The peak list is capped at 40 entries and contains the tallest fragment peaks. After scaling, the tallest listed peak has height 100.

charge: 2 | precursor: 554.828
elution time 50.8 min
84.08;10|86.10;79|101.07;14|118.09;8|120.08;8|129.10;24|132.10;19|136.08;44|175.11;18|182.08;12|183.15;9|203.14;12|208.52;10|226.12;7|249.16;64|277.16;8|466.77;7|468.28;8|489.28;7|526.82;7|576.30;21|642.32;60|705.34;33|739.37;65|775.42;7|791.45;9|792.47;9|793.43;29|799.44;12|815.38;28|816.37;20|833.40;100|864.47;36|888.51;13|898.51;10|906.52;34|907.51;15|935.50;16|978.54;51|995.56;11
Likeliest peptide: LPVRPQTNAL, high
Modified residues: none; Elemental formula: C49H85N15O14; Monoisotopic mass: 1107.6400 Da; Bond coverage: 6 of 9; Protein: Clathrin interactor 1 (CLINT1, Q14677); Residues: 535-544; Protein's organism: Homo sapiens; Observed mass: 1107.641 Da; Order not shown by the fragments: R4-T7
Identified fragments: 86.10 (immonium L/I), 978.54 (y9-NH3), 906.52 (b8), 132.10 (y1), 101.07 (immonium Q), 888.51 (b8-H2O), 203.14 (y2), 799.44 (y7), 995.56 (y9), 898.51 (y8), 183.15 (a2), 792.47 (b7), 489.28 (b9(2+))

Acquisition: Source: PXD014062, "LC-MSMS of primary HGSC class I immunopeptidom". Species of origin: Homo sapiens. Sample conditions: material: ovarian tumor tissue; clinical group: high-grade serous ovarian carcinoma; extract: MHC class I immunoprecipitated peptides (W6/32). Protease: none. What were the spectra measured on? Q Exactive HF.